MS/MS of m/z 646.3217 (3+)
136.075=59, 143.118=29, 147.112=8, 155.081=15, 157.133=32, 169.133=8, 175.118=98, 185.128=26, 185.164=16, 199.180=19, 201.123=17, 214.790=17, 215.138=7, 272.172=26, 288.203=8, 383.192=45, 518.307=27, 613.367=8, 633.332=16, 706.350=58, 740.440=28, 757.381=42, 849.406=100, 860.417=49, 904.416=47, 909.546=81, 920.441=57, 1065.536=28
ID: QRETLEM[Oxidation]IASEN[Deamidated]FVPR [99%]
Modifications: oxidation on M7 and deamidation on N12
Theoretical neutral mass: 1935.9360 Da
Mass error: +3.7 ppm
Intensity explained: 49%
Backbone bonds with an ion: 8 of 15
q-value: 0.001
Precursor neutral mass: 1935.943 Da
Residues the ladder does not order: Q1-E6, S10-E11, F13-V14
Ion assignments: y7 (849.406) | y1 (175.118) | y8 (920.441) | b7 (904.416) | b6 (757.381) | int. IA-CO (157.133) | y4 (518.307) | y2 (272.172) | int. IA (185.128) | y5 (633.332) | int. TL (215.138)

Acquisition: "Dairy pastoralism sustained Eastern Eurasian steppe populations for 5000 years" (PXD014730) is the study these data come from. The sample: organism: Homo sapiens (ancient); material: dental calculus; extract: demineralized, SP3 protein extraction. The digest was prepared with trypsin. Instrument: Q Exactive.